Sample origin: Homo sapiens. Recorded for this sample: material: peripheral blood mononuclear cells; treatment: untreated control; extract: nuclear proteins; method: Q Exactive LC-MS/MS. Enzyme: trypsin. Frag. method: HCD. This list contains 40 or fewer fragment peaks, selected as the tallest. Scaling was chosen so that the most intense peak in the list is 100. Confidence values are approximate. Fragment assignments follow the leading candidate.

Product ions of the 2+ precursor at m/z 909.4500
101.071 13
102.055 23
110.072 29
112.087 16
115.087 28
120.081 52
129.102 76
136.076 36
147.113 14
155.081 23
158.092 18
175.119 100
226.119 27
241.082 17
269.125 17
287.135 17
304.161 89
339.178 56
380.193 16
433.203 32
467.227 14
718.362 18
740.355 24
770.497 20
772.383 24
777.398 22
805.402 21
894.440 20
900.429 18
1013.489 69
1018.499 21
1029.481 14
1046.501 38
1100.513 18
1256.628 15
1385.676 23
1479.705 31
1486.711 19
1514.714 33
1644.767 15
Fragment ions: 175.119 = y1 +R | 304.161 = y2 +E | 433.203 = y3 +E | 772.383 = y6 +PLE | 1013.489 = y9 +PGS | 1100.513 = y10 +S | 1479.705 = y14 | 740.355 = y14 2+ | 339.178 = b3 +[Gln->pyro-Glu]-QAR | 718.362 = b7 | 1046.501 = b11 | 1256.628 = b13 +PL | 1385.676 = b14 +E | 1514.714 = b15 +E | 158.092 = y1-NH3 | 287.135 = y2-NH3 | 1029.481 = b11-NH3 | 155.081 = a2 | 1018.499 = a11 | 900.429 = precursor-H2O 2+ | 226.119 = internal-PQ | 380.193 = internal-PGPQ | 467.227 = internal-PGPQS | 101.071 = imm. Q | 102.055 = imm. E | 112.087 = imm. R-NH3
Interpretation: [Gln->pyro-Glu]-QARPGPQSPGSPLEEER
Conf.: 90%
PTMs: cyclisation to pyroglutamate on the N-terminus | Chemical formula: C76H120N24O28 | Precursor mass error: +8.3 ppm | Intensity explained: 67% | Measured neutral mass: 1816.885 Da | Stretches of unproven order: Q1-R3, P4-Q7, P9-S11, P12-L13